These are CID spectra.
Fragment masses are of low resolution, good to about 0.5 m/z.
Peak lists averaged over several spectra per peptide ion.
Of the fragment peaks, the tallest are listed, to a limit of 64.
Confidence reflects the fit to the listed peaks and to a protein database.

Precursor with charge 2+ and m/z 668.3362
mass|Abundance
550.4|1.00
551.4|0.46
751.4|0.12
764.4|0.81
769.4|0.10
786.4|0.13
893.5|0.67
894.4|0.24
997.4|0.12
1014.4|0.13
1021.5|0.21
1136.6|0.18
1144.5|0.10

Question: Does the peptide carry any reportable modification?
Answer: Modifications to report: none.

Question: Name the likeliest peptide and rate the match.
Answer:
#1 TVNQETLNNFR 99%

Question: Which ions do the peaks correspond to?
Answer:
mz,ion
550.4,y4
551.4,y4 13C
764.4,y6
769.4,b7-NH3
786.4,b7
893.5,y7
894.4,y7 13C
997.4,b9-NH3
1014.4,b9
1021.5,y8
1144.5,b10-NH3

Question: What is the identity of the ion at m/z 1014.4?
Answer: For m/z 1014.4, the assignment is b9: the first 9 residues (TVNQETLNN), charge 1+.